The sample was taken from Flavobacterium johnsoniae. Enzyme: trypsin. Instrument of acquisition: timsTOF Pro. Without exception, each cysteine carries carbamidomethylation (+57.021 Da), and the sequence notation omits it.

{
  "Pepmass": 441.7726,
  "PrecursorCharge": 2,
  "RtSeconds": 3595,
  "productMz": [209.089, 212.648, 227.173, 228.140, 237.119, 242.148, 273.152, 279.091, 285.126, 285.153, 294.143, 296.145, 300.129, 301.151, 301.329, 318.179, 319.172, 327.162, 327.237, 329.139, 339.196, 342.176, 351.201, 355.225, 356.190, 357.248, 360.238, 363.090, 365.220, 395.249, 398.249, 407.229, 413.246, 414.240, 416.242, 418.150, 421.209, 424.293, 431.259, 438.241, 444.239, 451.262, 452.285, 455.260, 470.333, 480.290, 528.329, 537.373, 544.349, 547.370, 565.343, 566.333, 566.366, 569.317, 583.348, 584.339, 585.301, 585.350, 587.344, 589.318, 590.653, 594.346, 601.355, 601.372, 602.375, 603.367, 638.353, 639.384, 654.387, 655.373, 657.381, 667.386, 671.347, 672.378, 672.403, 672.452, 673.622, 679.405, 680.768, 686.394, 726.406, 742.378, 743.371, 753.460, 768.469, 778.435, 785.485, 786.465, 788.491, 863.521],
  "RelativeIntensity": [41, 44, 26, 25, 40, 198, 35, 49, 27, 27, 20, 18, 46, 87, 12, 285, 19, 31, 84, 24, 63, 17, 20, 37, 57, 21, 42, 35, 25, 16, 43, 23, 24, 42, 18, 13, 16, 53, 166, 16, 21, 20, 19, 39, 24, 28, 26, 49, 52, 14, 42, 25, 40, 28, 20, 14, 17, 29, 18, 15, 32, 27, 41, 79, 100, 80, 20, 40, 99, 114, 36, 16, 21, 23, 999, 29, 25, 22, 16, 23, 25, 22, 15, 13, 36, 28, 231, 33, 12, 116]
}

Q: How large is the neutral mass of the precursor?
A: The neutral mass is 881.531 Da, from (m/z − 1.00728) × 2.

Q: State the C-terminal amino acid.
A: K, that is, lysine.

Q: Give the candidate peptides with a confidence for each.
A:
* PIAGIINGK: high, 99%

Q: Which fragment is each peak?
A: 318.18 = y3, 431.26 = y4, 544.35 = y5, 601.37 = y6, 672.40 = y7, 785.49 = y8, 452.29 = b5, 679.41 = b7, 301.15 = y3-NH3, 414.24 = y4-NH3, 584.34 = y6-NH3, 655.37 = y7-NH3, 768.47 = y8-NH3, 547.37 = b6-H2O, 424.29 = a5, 227.17 = internal-II, 242.15 = internal-IAG, 285.15 = internal-ING

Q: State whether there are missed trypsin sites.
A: Missed cleavages: none.

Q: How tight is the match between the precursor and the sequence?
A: Calculated m/z 441.7740 implies an error of -3.2 ppm.

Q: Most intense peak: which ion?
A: For m/z 672.403, the assignment is y7: the last 7 residues (AGIINGK), charge 1+.

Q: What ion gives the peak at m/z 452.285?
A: The peak at m/z 452.285 is b5: the first 5 residues (PIAGI), charge 1+.